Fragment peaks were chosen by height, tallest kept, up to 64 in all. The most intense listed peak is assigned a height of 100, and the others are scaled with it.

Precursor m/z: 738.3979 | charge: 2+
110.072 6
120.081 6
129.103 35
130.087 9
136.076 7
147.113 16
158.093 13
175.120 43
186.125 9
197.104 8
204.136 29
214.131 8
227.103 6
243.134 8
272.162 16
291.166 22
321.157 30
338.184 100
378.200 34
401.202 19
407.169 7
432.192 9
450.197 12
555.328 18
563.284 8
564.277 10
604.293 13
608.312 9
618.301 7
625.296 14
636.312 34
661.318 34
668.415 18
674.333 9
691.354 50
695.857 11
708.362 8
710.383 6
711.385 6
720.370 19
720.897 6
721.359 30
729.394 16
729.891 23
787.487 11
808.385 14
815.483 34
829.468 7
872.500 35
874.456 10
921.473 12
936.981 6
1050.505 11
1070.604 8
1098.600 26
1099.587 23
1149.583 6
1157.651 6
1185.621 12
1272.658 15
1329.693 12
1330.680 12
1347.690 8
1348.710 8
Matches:
#1 GRIVELFGPESSGK | 99%
Modified residues: none | Molecular formula: C65H106N18O21 | Monoisotopic mass: 1474.7780 Da | Error: +2.2 ppm | Share of listed intensity explained: 47% | Backbone bonds with an ion: 11 of 13 | Protein match: Protein RecA (recA, A0A1M6KZH3) | Location: 65-78
Fragment annotation: 147.113 (y1) | 204.136 (y2) | 291.166 (y3) | 378.200 (y4) | 604.293 (y6) | 661.318 (y7) | 808.385 (y8) | 921.473 (y9) | 1050.505 (y10) | 1149.583 (y11) | 214.131 (b2) | 555.328 (b5) | 668.415 (b6) | 815.483 (b7) | 872.500 (b8) | 1098.600 (b10) | 1185.621 (b11) | 1272.658 (b12) | 1329.693 (b13) | 129.103 (y1-H2O) | 130.087 (y1-NH3) | 186.125 (y2-H2O) | 197.104 (b2-NH3) | 787.487 (a7) | 1070.604 (a10) | 729.394 (precursor-H2O++) | 729.891 (precursor-NH3++) | 227.103 (internal-PE) | 243.134 (internal-EL) | 120.081 (immonium F)

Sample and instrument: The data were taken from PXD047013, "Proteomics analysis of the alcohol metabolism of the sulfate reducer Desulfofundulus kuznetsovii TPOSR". Organism(s): Desulfofundulus sp. TPOSR. Protein digestion was performed with trypsin. Fragmentation was carried out by HCD, with Orbitrap Exploris 480 as the instrument.